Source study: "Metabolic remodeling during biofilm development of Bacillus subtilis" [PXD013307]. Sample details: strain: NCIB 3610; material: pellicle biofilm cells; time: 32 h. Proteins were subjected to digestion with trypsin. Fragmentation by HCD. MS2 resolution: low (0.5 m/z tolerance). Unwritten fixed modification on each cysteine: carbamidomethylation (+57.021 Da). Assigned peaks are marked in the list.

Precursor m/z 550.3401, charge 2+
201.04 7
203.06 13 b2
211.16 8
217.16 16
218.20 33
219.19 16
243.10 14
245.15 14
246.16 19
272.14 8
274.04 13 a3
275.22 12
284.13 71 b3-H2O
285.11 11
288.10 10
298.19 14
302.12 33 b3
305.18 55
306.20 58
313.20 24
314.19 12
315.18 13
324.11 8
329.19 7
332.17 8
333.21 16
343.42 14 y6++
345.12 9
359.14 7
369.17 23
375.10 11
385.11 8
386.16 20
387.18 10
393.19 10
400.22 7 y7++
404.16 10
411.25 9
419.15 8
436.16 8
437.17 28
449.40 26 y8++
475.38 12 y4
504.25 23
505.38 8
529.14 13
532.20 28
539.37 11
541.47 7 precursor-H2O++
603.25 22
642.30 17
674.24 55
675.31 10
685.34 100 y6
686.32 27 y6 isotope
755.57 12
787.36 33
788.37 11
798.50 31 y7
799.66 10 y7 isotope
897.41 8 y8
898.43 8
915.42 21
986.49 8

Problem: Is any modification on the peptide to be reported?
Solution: Modifications to report: none.

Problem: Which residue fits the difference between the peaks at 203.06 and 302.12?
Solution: It works out to 99.06, which fits valine (V) (residue mass 99.07).

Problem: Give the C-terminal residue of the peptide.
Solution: K = lysine.

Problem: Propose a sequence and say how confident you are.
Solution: DSVLPISLKK
Probability: 99%

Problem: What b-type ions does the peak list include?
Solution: b2 and b3.